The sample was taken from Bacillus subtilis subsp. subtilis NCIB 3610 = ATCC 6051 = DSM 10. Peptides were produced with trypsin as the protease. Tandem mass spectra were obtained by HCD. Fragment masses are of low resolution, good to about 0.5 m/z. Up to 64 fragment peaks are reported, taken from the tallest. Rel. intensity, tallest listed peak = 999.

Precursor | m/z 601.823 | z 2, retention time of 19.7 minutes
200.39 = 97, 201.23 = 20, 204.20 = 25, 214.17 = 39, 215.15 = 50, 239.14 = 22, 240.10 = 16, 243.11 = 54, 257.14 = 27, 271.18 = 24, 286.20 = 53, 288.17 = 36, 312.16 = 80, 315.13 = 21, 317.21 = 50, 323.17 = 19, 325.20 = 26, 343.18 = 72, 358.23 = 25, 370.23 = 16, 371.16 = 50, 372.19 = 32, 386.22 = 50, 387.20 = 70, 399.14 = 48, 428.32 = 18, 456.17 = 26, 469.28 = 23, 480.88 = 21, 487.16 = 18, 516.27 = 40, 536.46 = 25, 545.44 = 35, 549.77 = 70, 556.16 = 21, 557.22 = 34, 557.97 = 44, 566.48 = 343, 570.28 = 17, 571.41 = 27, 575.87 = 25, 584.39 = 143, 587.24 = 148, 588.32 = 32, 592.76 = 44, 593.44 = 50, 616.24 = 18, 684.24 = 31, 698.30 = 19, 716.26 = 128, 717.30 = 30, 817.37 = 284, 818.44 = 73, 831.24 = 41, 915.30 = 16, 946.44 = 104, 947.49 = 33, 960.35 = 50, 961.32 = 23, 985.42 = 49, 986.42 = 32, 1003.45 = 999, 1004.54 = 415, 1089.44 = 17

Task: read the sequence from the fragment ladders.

Precursor: m/z 601.823; charge: 2+; neutral mass: 1201.631 Da.

y ions: C-terminus first, starting mass water plus a proton (19.018):
y2 288.17: +269.15 = a gap that may be L/I + R (this step gives no order)
y3 387.20: +99.03 = V
y4 516.27: +129.07 = E
y5 587.24: +70.97 = A
y6 716.26: +129.02 = E
y7 817.37: +101.11 = T
y8 946.44: +129.07 = E
y9 1003.45: +57.01 = G
What is left from the last y ion to MH+: 199.19 = a gap that may be A + K/Q (this step gives no order)

Beginning at a proton (1.007), read the b ions from the N-terminus:
b(n) 257.14: +256.13 = tentatively K/Q + K/Q
b(n) 386.22: +129.08 = E
b(n) 487.16: +100.94 = T
b(n) 616.24: +129.08 = E
b(n) 915.30: +299.06 = a gap that may be L/I + W (this step gives no order)
Subtracting water and the last b ion from MH+: 269.33 = a gap that may be L/I + R (this step gives no order)

The steps fix {199.19}GETEAEV{269.15}, where a mass stands for residues that they leave open.

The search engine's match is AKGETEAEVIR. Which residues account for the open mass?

- AK: calculated 199.132, observed 199.19
- IR: calculated 269.185, observed 269.15
The whole peptide comes to 1201.630 Da, against 1201.631 measured.

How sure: 99%
Annotation: y9 (1003.45) | y9 M+1 (1004.54) | y10(2+) (566.48) | y7 (817.37) | y5 (587.24) | y6 (716.26) | y8 (946.44) | y7 M+1 (818.44) | y3 (387.20) | b4 (386.22) | y9-H2O (985.42) | parent-H2O(2+) (592.76) | y4 (516.27) | y2 (288.17) | y8 M+1 (947.49) | y6 M+1 (717.30) | b3 (257.14) | a4 (358.23) | y2-NH3 (271.18) | b5-H2O (469.28) | b3-H2O (239.14) | y6-H2O (698.30) | b5 (487.16) | b6 (616.24) | y5-NH3 (570.28) | y3-NH3 (370.23) | b9 (915.30)